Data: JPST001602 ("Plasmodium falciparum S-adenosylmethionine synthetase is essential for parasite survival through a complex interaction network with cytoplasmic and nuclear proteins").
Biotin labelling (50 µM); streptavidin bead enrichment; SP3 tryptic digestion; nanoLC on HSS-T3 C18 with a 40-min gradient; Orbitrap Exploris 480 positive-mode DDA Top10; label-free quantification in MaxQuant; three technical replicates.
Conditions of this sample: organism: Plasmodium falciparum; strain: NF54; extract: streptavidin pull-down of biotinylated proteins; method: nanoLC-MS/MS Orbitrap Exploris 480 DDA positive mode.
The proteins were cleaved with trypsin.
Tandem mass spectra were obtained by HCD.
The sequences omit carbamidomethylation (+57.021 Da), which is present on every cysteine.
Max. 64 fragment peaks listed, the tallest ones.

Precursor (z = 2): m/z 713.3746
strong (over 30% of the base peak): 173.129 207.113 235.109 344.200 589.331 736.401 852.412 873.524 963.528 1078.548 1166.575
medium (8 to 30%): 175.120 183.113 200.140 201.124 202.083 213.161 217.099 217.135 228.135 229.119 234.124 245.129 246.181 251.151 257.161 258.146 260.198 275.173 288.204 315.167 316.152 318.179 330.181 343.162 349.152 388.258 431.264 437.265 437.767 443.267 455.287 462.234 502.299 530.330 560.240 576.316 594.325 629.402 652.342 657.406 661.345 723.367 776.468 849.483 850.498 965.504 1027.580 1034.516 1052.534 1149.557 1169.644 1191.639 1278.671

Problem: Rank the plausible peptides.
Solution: FSIDNLFSNIQK, firm

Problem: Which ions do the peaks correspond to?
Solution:
207.113,a2
217.099,b2-H2O
235.109,b2
257.161,y2-H2O
258.146,y2-NH3
275.173,y2
315.167,int. SNI
316.152,int. SID
330.181,b3-H2O
343.162,int. IDN
349.152,int. FSN
388.258,y3
462.234,int. NLFS
502.299,y4
560.240,b5-NH3
589.331,y5
736.401,y6
849.483,y7
963.528,y8
1078.548,y9
1191.639,y10
1278.671,y11
Probable second peptide in the scan: HLLETEELSNVPFVVLGNK (3+, m/z 713.39): b2 251.151, y3 318.179, y4 431.264, y5 530.330, b5 594.325, y6 629.402, b6 723.367, y7 776.468, b7 852.412, y8 873.524, b9 1052.534, b10 1166.575